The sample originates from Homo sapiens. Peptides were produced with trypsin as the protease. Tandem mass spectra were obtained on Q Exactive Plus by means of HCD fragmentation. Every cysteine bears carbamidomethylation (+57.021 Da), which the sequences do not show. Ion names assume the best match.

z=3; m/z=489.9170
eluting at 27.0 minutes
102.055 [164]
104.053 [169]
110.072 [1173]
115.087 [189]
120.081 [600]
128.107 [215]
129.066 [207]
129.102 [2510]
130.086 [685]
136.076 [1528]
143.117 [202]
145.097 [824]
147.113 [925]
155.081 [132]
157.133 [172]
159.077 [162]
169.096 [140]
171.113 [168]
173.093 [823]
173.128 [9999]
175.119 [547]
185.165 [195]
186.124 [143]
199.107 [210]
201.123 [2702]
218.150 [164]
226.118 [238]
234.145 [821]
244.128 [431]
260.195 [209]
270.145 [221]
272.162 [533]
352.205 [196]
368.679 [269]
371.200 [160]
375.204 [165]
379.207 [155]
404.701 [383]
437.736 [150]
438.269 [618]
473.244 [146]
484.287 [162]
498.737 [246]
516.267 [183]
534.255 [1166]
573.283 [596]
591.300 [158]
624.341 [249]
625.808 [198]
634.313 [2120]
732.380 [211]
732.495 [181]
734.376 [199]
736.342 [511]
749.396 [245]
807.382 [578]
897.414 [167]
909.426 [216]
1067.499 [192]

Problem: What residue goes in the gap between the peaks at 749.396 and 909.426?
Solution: The gap comes to 160.030. The residue that fits is cysteine (C) with carbamidomethylation, residue mass 160.031.

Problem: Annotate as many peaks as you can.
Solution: 173.13 = a2 | 201.12 = b2 | 129.10 = y1-H2O | 634.31 = y11^2 | 110.07 = imm(H) | 534.26 = y9^2 | 147.11 = y1 | 234.15 = y2 | 130.09 = y1-NH3 | 272.16 = internal SLA | 498.74 = y8^2 | 749.40 = y6 | 270.15 = b3-H2O | 909.43 = y7 | 732.38 = y6-NH3 | 734.38 = parent^2 | 625.81 = y11-NH3^2 | 1067.50 = y9 | 516.27 = internal HQLH | 375.20 = y6^2 | 159.08 = internal AS | 484.29 = y4 | 371.20 = y3 | 379.21 = internal HQL

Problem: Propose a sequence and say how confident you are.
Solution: SISLASCHQLHSK
Probability correct: 99%

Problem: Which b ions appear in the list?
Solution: b2.

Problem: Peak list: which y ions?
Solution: y1, y2, y3, y4, y6, y7, y8, y9 and y11.

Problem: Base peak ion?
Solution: m/z 173.128 is due to a2, that is, the first 2 residues (SI), charge 1+, minus CO.

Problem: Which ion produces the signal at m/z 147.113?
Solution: The peak at m/z 147.113 is y1: the last residue (K), charge 1+.